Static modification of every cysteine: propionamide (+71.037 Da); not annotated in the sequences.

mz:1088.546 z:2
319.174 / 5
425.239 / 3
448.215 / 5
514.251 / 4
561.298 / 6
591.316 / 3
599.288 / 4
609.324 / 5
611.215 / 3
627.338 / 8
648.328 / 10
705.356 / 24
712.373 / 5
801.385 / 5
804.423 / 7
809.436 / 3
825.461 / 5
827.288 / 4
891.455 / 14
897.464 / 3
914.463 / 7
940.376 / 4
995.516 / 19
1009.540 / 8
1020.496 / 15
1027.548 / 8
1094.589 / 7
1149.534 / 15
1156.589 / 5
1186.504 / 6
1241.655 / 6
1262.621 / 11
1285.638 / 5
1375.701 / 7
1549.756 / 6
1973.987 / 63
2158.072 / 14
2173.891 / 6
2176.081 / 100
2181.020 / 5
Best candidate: TTPVDLCLLEESVGSLEGSR 0.99
Theoretical neutral mass: 2175.0729 Da
Matched intensity: 80%
Bond coverage: 14 of 19
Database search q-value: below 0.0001
Protein: Protein mono-ADP-ribosyltransferase PARP4 (PARP4, Q9UKK3)
Taxon: Homo sapiens
Neutral mass: 2175.077 Da
Annotated peaks: [(319.174, "y3"), (448.215, "y4"), (561.298, "y5"), (648.328, "y6"), (705.356, "y7"), (804.423, "y8"), (891.455, "y9"), (1020.496, "y10"), (1149.534, "y11"), (1262.621, "y12"), (1375.701, "y13"), (1549.756, "y14"), (1973.987, "y18"), (514.251, "b5"), (627.338, "b6"), (801.385, "b7"), (914.463, "b8"), (1027.548, "b9"), (1156.589, "b10"), (1285.638, "b11"), (609.324, "b6-H2O"), (1009.540, "b9-H2O"), (2176.081, "precursor"), (425.239, "int(PVDL)"), (599.288, "int(PVDLC)"), (712.373, "int(PVDLCL)")]

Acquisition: The analysed material came from Homo sapiens. Proteins were digested with trypsin. Note that the instrument was timsTOF Pro.